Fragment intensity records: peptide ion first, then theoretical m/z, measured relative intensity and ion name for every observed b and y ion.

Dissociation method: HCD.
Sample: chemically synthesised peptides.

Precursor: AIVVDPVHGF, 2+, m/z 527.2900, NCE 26
166.086 3 y(1)
185.128 100 b(2)
284.197 59 b(3)
360.167 23 y(3)
383.265 8 b(4)
385.695 1 y(7)²⁺
435.229 29 y(8)²⁺
459.235 2 y(4)
491.771 3 y(9)²⁺
498.292 3 b(5)
556.288 51 y(5)
671.315 78 y(6)
770.383 82 y(7)
869.452 95 y(8)

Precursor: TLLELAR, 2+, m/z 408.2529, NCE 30
175.119 9 y(1)
215.139 23 b(2)
246.156 3 y(2)
301.187 1 y(5)²⁺
328.223 1 b(3)
359.240 17 y(3)
488.283 29 y(4)
601.367 100 y(5)
714.451 5 y(6)

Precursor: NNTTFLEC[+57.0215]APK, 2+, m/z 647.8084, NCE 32
147.113 10 y(1)
229.093 100 b(2)
244.166 98 y(2)
315.203 31 y(3)
330.141 21 b(3)
431.188 2 b(4)
432.718 4 y(7)²⁺
475.233 52 y(4)
483.242 1 y(8)²⁺
578.257 2 b(5)
604.276 69 y(5)
717.360 84 y(6)
864.428 96 y(7)
965.476 82 y(8)
1066.524 50 y(9)
1180.567 2 y(10)

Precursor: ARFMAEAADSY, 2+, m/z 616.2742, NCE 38
182.081 100 y(1)
228.146 10 b(2)
269.113 47 y(2)
289.149 1 b(5)²⁺
353.671 3 b(6)²⁺
375.214 5 b(3)
384.140 1 y(3)
389.189 3 b(7)²⁺
506.254 14 b(4)
577.292 23 b(5)
706.334 83 b(6)
777.371 45 b(7)
848.408 17 b(8)
963.435 65 b(9)
1050.467 5 b(10)

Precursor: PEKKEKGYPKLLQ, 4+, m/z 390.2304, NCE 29
147.076 47 y(1)
227.103 50 b(2)
242.150 5 b(4)²⁺
260.160 6 y(2)
299.700 5 y(5)²⁺
306.671 5 b(5)²⁺
320.843 19 b(8)³⁺
353.194 15 b(9)³⁺
355.198 13 b(3)
370.719 35 b(6)²⁺
395.892 24 b(10)³⁺
399.229 11 b(7)²⁺
433.587 100 b(11)³⁺
471.282 73 b(12)³⁺
480.761 71 b(8)²⁺
483.293 6 b(4)
501.340 6 y(4)
529.287 34 b(9)²⁺
538.311 26 y(9)²⁺
593.335 87 b(10)²⁺
598.392 5 y(5)
602.358 3 y(10)²⁺
612.335 8 b(5)
649.877 77 b(11)²⁺
706.419 5 b(12)²⁺
740.430 3 b(6)
797.452 5 b(7)
960.515 24 b(8)
1075.615 5 y(9)

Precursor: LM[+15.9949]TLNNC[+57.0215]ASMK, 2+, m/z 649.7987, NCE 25
147.113 10 y(1)
261.127 38 b(2)
278.153 5 y(2)
362.174 18 b(3)
365.185 15 y(3)
436.222 6 y(4)
475.258 2 b(4)
593.257 15 y(10)²⁺
596.253 10 y(5)
710.296 12 y(6)
824.339 37 y(7)
934.412 2 b(8)
937.423 25 y(8)
1021.444 3 b(9)
1038.471 100 y(9)
1185.506 3 y(10)

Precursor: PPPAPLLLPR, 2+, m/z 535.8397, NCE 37
175.119 2 y(1)
195.113 12 b(2)
272.172 6 y(2)
354.742 39 y(6)²⁺
363.203 5 b(4)
385.256 5 y(3)
390.261 2 y(7)²⁺
438.787 11 y(8)²⁺
487.313 78 y(9)²⁺
498.340 15 y(4)
611.424 9 y(5)
708.477 52 y(6)
779.514 19 y(7)
876.567 100 y(8)
973.619 20 y(9)

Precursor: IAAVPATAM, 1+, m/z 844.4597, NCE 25
185.128 1 b(2)
256.166 13 b(3)
322.143 4 y(3)
355.234 7 b(4)
490.233 100 y(5)
523.324 3 b(6)
589.301 4 y(6)
624.372 4 b(7)
695.409 6 b(8)